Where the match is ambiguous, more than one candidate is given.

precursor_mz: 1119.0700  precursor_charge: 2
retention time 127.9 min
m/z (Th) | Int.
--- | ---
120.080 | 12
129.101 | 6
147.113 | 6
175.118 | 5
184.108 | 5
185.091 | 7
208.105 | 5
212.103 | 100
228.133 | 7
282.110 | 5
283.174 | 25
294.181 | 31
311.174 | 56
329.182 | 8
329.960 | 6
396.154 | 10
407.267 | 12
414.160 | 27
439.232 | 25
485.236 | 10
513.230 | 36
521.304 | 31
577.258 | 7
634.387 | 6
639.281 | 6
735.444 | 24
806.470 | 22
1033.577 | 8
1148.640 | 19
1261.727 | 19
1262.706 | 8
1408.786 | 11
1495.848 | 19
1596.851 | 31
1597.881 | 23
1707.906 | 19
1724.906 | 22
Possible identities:
- DSPNVQTSFLDNIATLNIFK | very strong
Formula: C100H157N25O33; Calculated monoisotopic mass: 2236.1376 Da; Intensity explained: 84%; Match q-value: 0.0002; Measured neutral mass: 2236.125 Da; Order taken from the database: D1-N4, T7-S8, D11-I13
Labelled peaks:
Imm-F 120.080
y1-H2O 129.101
y1 147.113
int PN-CO 184.108
int SP 185.091
int PN 212.103
int VQ 228.133
b3-H2O 282.110
y2 294.181
int PNV 311.174
int VQT 329.182
b4-H2O 396.154
y3 407.267
b4 414.160
int PNVQ 439.232
a5 485.236
b5 513.230
y4 521.304
y5 634.387
y6 735.444
y7 806.470
y10 1148.640
y11 1261.727
y12 1408.786
y14 1596.851
y15-NH3 1707.906
y15 1724.906

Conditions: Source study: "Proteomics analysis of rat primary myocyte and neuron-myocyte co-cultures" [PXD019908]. Origin (species): Rattus norvegicus. The sample was digested using trypsin. Instrument for these spectra: Q Exactive.